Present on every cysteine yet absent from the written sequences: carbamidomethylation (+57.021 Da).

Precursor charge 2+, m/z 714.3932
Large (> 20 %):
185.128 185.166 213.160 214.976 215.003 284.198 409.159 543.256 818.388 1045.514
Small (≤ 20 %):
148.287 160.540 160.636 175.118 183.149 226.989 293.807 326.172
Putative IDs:
#1 VLAVNLGGVVNGCR	90%
Mods: only the fixed ones; Elemental formula: C60H106N20O18S; Precursor error: +0.3 ppm; Explained intensity: 35%; Bonds covered: 5 of 13; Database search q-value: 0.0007; Species: Mycobacterium tuberculosis; Order not shown by the fragments: V1-L2, N5-L6, G7-C13
Assigned peaks: 213.160 b2; 284.198 b3; 818.388 y8; 185.166 a2; 1045.514 y10; 175.118 y1

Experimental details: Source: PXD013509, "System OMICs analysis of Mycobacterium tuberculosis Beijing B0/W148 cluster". The sample derives from Mycobacterium tuberculosis. Sample details: material: cells; medium: Middlebrook 7H9 with OADC; extract: whole-cell lysate, in-gel trypsin digest. Enzyme: trypsin. MS/MS acquired on Q Exactive.